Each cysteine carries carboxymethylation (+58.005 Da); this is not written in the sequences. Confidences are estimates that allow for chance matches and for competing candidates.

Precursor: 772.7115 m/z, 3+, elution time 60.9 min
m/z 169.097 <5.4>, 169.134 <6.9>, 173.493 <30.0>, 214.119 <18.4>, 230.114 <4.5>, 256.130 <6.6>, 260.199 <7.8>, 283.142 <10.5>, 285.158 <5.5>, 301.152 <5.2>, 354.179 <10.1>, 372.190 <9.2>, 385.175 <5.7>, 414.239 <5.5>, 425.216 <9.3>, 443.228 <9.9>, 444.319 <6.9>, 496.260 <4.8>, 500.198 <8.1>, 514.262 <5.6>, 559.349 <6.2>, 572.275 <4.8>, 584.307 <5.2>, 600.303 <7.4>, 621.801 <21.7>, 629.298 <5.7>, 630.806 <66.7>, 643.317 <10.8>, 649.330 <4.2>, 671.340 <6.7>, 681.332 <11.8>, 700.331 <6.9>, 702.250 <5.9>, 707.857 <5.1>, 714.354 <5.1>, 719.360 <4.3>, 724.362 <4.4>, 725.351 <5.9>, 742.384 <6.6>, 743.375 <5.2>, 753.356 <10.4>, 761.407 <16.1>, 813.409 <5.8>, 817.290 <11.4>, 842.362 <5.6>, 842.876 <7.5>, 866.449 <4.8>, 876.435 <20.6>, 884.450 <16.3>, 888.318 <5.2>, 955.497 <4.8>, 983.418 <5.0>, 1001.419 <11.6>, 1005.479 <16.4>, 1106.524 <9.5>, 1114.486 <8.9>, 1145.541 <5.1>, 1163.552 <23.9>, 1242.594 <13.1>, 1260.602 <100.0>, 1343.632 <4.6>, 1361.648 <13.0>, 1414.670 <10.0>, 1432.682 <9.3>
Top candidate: AAAASAAEAGIATPGTEDSDDALLK 99%
Elemental formula: C96H158N26O40 | Calculated monoisotopic mass: 2315.1129 Da | Backbone bonds with an ion: 18 of 24 | Protein match: 26S proteasome non-ATPase regulatory subunit 4 (Psmd4, O35226) | Organism: Mus musculus | Precursor neutral mass: 2315.113 Da | Order taken from the database: G10-I11, S19-D20, A22-L23, L24-K25
Matched peaks: 214.119: b3; 230.114: AAS internal; 256.130: TPG internal; 260.199: y2; 285.158: b4; 301.152: AAAS internal; 354.179: b5-H2O; 372.190: b5; 385.175: PGTE internal; 425.216: b6-H2O; 443.228: b6; 444.319: y4; 496.260: b7-H2O; 500.198: PGTED internal; 514.262: b7; 559.349: y5; 621.801: y12-H2O^2+; 630.806: y12^2+; 643.317: b8; 681.332: y13^2+; 714.354: b9; 753.356: b10-H2O; 761.407: y7; 866.449: b11-H2O; 876.435: y8; 884.450: b11; 955.497: b12; 1005.479: y9; 1106.524: y10; 1145.541: y11-H2O; 1163.552: y11; 1242.594: y12-H2O; 1260.602: y12; 1343.632: y13-H2O; 1361.648: y13; 1414.670: y14-H2O; 1432.682: y14

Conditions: Organism: Mus musculus. Proteolysis: trypsin. MS instrument: Orbitrap Fusion.